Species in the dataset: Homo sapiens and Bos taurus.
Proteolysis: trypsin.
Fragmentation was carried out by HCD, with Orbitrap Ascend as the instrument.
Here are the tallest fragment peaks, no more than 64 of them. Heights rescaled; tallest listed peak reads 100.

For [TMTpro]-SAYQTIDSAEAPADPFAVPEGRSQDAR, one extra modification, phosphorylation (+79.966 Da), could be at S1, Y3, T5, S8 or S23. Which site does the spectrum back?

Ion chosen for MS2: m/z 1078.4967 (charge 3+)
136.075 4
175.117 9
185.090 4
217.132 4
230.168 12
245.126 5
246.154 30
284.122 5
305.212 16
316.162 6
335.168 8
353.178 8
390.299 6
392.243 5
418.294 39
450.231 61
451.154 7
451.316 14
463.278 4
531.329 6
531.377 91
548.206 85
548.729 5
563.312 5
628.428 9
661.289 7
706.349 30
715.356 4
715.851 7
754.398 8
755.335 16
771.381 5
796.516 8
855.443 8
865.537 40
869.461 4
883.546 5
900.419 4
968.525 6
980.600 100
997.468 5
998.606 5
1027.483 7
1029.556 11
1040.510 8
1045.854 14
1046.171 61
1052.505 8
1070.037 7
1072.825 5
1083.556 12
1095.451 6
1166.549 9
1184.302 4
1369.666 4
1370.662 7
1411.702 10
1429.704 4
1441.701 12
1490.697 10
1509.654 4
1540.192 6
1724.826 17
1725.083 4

The ion evidence from y13^2 at 755.335, b11 at 1441.701 and b14 at 1724.826 matches a modified S23 and not a modification on S8. The signal assigned to y13^2 at 755.335, b7 at 1083.556 and b14 at 1724.826 is compatible with S23 and not with T5. Looking at y13^2 at 755.335, b7 at 1083.556 and b14 at 1724.826, the match is with S23, not with Y3. Position of the modification: S23. Written out: [TMTpro]-SAYQTIDSAEAPADPFAVPEGRS[Phospho]QDAR.

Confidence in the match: confident
Fragment annotation: 136.075 = imm(Y), 175.117 = y1, 245.126 = y4^2, 246.154 = y2, 284.122 = internal-PAD, 305.212 = cleaved tag, 316.162 = internal-PFA, 392.243 = b1, 463.278 = b2, 706.349 = y13-98^2, 754.398 = b4, 755.335 = y13^2, 771.381 = y7-98, 855.443 = b5, 900.419 = y8-98, 968.525 = b6, 997.468 = y9-98, 1072.825 = prec-17^3, 1083.556 = b7, 1095.451 = y9, 1370.662 = b10, 1411.702 = y13-98, 1441.701 = b11, 1724.826 = b14